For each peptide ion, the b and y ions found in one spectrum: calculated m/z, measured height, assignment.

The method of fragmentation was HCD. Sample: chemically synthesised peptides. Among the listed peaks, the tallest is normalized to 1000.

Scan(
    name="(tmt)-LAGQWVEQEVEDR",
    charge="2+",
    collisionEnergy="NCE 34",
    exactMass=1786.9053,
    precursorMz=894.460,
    ms2={175.119: (830, "y1"), 290.146: (410, "y2"), 343.254: (1000, "b1"), 414.291: (350, "b2"), 419.188: (60, "y3"), 471.313: (170, "b3"), 518.257: (210, "y4"), 599.371: (340, "b4"), 647.299: (40, "y5"), 723.336: (40, "y12++"), 775.358: (130, "y6"), 785.451: (250, "b5"), 884.519: (210, "b6"), 904.401: (100, "y7"), 1003.469: (80, "y8"), 1013.562: (140, "b7"), 1141.620: (40, "b8"), 1189.548: (80, "y9"), 1270.663: (70, "b9"), 1317.607: (20, "y10"), 1369.731: (30, "b10"), 1374.628: (90, "y11"), 1445.666: (150, "y12"), 1498.774: (20, "b11"), 1613.801: (40, "b12")}
)

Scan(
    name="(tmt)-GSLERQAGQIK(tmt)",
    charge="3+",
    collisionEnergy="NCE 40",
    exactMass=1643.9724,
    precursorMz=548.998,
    ms2={287.192: (120, "b1"), 374.224: (360, "b2"), 376.276: (1000, "y1"), 386.729: (290, "b5++"), 437.271: (60, "y6++"), 450.759: (70, "b6++"), 487.308: (520, "b3"), 489.360: (470, "y2"), 515.322: (140, "y7++"), 578.817: (210, "b9++"), 616.350: (460, "b4"), 635.359: (70, "b10++"), 636.385: (50, "y9++"), 674.440: (380, "y4"), 679.901: (40, "y10++"), 772.451: (100, "b5"), 873.536: (150, "y6")}
)

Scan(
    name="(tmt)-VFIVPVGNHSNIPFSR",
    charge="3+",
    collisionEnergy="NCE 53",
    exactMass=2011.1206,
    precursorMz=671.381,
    ms2={175.119: (170, "y1"), 262.151: (50, "y2"), 329.239: (700, "b1"), 409.219: (20, "y3"), 476.307: (1000, "b2"), 506.272: (170, "y4"), 589.391: (490, "b3"), 619.356: (20, "y5"), 688.460: (160, "b4"), 733.399: (30, "y6"), 820.431: (50, "y7")}
)

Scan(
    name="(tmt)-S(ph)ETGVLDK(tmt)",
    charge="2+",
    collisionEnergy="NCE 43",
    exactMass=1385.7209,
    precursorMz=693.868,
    ms2={376.276: (1000, "y1"), 397.169: (90, "b1"), 491.303: (240, "y2"), 760.477: (70, "y5"), 783.349: (10, "b5"), 861.524: (70, "y6"), 990.567: (30, "y7")}
)

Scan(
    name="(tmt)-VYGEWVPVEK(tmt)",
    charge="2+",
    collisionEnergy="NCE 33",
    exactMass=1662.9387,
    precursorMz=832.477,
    ms2={329.239: (380, "b1"), 376.276: (250, "y1"), 492.302: (130, "b2"), 505.318: (140, "y2"), 549.323: (70, "b3"), 604.387: (20, "y3"), 678.366: (280, "b4"), 701.440: (1000, "y4"), 800.508: (180, "y5"), 864.445: (340, "b5"), 963.514: (370, "b6"), 986.587: (70, "y6"), 1115.630: (10, "y7"), 1159.635: (20, "b8"), 1172.651: (60, "y8"), 1288.677: (30, "b9"), 1335.715: (80, "y9")}
)

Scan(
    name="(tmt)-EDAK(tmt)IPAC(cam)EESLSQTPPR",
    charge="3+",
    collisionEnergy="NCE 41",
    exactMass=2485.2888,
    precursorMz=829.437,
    ms2={175.119: (310, "y1"), 272.172: (120, "y2"), 359.213: (240, "b1"), 369.224: (600, "y3"), 451.771: (1000, "b4++"), 470.272: (130, "y4"), 474.240: (890, "b2"), 508.313: (590, "b5++"), 545.277: (200, "b3"), 556.839: (90, "b6++"), 592.358: (160, "b7++"), 598.331: (70, "y5"), 672.373: (150, "b8++"), 685.363: (140, "y6"), 736.895: (150, "b9++"), 792.888: (30, "y14++"), 798.447: (70, "y7"), 801.416: (200, "b10++"), 844.932: (160, "b11++"), 885.479: (250, "y8"), 902.535: (220, "b4"), 1007.035: (50, "y16++"), 1014.521: (140, "y9"), 1143.564: (70, "y10"), 1156.596: (30, "b17++"), 1303.595: (80, "y11"), 1374.632: (40, "y12"), 1471.685: (310, "y13"), 1584.769: (30, "y14")}
)

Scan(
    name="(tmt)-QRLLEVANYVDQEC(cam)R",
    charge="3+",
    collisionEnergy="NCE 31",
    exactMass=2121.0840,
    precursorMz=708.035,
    ms2={175.119: (310, "y1"), 257.669: (170, "b2++"), 314.211: (50, "b3++"), 335.150: (440, "y2"), 358.229: (50, "b1"), 370.753: (80, "b4++"), 435.274: (900, "b5++"), 464.192: (80, "y3"), 484.808: (290, "b6++"), 514.330: (20, "b2"), 520.327: (400, "b7++"), 577.348: (1000, "b8++"), 592.251: (640, "y4"), 627.414: (20, "b3"), 658.880: (310, "b9++"), 707.278: (400, "y5")}
)

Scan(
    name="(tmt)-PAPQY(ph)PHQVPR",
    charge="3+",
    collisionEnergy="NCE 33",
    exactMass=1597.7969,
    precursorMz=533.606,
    ms2={175.119: (1000, "y1"), 272.172: (490, "y2"), 318.682: (350, "y5++"), 367.209: (970, "y6++"), 371.240: (370, "y3"), 398.260: (730, "b2"), 488.724: (110, "y7++"), 499.299: (590, "y4"), 550.760: (380, "b7++"), 601.279: (730, "y9++"), 614.789: (610, "b8++"), 623.371: (800, "b4"), 636.358: (400, "y5"), 664.323: (420, "b9++"), 733.410: (730, "y6"), 866.401: (540, "b5"), 976.440: (100, "y7"), 1201.551: (60, "y9")}
)

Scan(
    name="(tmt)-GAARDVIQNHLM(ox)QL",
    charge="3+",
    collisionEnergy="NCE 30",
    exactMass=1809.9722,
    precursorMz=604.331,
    ms2={132.102: (30, "y1"), 260.160: (110, "y2"), 293.187: (30, "b4++"), 350.701: (60, "b5++"), 400.235: (10, "b6++"), 407.196: (140, "y3"), 456.777: (40, "b7++"), 520.806: (100, "b8++"), 577.828: (430, "b9++"), 646.357: (1000, "b10++"), 702.899: (410, "b11++"), 776.417: (180, "b12++"), 1154.648: (40, "b9")}
)

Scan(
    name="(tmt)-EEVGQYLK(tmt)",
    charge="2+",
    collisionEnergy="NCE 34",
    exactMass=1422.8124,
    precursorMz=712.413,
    ms2={359.213: (550, "b1"), 376.276: (850, "y1"), 488.255: (1000, "b2"), 489.360: (380, "y2"), 587.324: (540, "b3"), 644.345: (240, "b4"), 652.423: (450, "y3"), 772.404: (600, "b5"), 780.482: (180, "y4"), 837.503: (820, "y5"), 935.467: (520, "b6"), 936.572: (440, "y6"), 1048.551: (400, "b7"), 1065.614: (370, "y7")}
)

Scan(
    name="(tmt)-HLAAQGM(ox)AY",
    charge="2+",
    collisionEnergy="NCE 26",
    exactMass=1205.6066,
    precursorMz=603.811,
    ms2={182.081: (40, "y1"), 253.118: (80, "y2"), 367.229: (40, "b1"), 375.727: (60, "b5++"), 400.154: (40, "y3"), 404.237: (590, "b6++"), 457.175: (40, "y4"), 477.755: (1000, "b7++"), 480.313: (70, "b2"), 513.274: (490, "b8++"), 551.350: (150, "b3"), 585.234: (30, "y5"), 622.387: (180, "b4"), 656.271: (30, "y6"), 727.308: (10, "y7"), 750.446: (290, "b5"), 807.467: (140, "b6"), 954.503: (100, "b7"), 1025.540: (30, "b8")}
)

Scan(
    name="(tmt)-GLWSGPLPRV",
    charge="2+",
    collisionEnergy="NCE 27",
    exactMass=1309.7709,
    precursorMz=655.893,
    ms2={287.192: (182, "b1"), 371.240: (284, "y3"), 400.276: (648, "b2"), 581.377: (159, "y5"), 586.355: (432, "b3"), 597.353: (943, "b9++"), 638.398: (273, "y6"), 673.387: (341, "b4"), 725.430: (375, "y7"), 730.409: (455, "b5"), 911.510: (420, "y8"), 940.545: (1000, "b7"), 1024.594: (148, "y9")}
)